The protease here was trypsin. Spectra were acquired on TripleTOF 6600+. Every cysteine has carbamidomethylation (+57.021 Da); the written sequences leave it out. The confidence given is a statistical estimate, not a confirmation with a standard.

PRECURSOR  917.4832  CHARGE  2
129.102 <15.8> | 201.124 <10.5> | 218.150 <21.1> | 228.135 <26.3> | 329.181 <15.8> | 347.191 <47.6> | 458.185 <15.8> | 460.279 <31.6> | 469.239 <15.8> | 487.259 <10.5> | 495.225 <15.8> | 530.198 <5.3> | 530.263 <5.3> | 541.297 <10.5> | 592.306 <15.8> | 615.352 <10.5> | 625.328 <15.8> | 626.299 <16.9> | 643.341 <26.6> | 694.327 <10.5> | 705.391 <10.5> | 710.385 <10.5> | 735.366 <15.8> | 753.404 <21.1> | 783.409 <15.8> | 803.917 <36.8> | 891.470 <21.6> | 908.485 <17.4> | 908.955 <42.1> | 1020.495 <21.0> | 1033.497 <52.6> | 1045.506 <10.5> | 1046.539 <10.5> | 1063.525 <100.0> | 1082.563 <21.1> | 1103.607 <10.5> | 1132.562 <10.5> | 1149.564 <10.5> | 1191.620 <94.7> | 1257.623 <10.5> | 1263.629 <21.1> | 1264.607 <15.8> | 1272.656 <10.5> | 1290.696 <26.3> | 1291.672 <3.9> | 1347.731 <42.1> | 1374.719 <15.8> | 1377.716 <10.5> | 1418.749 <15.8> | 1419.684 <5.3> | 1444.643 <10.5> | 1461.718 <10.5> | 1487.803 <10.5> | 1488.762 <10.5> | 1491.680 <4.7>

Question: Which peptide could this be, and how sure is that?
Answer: LNTSAGVKPVDEYLEAK (prob. 99%)

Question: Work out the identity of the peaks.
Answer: 1063.525 -> y(9); 1191.620 -> y(10); 347.191 -> y(3); 908.955 -> prec-NH3++; 1347.731 -> y(12); 803.917 -> y(15)++; 460.279 -> y(4); 643.341 -> b(7); 1290.696 -> y(11); 228.135 -> b(2); 218.150 -> y(2); 753.404 -> y(14)++; 1082.563 -> b(11); 908.485 -> prec-H2O++; 129.102 -> y(1)-H2O; 329.181 -> b(3); 469.239 -> b(5)-H2O; 625.328 -> b(7)-H2O; 735.366 -> y(6)-NH3; 1418.749 -> y(13); 201.124 -> y(2)-NH3; 487.259 -> b(5); 1045.506 -> y(9)-H2O; 1487.803 -> b(14); 1488.762 -> y(14)-NH3